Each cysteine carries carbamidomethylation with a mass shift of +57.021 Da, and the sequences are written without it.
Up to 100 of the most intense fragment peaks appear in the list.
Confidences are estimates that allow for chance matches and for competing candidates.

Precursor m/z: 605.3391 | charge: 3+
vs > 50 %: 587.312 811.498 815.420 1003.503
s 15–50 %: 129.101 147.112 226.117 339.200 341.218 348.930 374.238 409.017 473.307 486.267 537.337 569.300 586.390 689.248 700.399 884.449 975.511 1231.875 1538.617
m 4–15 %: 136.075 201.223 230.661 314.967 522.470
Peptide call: RSELTIDSTPQIVVQK (confident, 99%)
Mods: none | Calculated monoisotopic mass: 1812.9945 Da | Intensity explained: 78% | Residues the ladder does not order: R1-L4, S8-T9, P10-Q11, V14-Q15
Interpreted peaks: y1 at 147.112 | y3 at 374.238 | y4 at 473.307 | y5 at 586.390 | y7 at 811.498 | b4 at 486.267 | b5 at 587.312 | b6 at 700.399 | b7 at 815.420 | b9 at 1003.503 | y1-H2O at 129.101 | b5-H2O at 569.300 | b8-H2O at 884.449 | a9 at 975.511 | int. PQ at 226.117 | int. PQI at 339.200 | int. QIV at 341.218 | int. PQIVV at 537.337

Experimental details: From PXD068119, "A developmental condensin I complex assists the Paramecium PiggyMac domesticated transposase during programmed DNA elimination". The material is from Paramecium tetraurelia. Protein cleavage by trypsin. Measurements were performed with timsTOF Pro 2 as the instrument.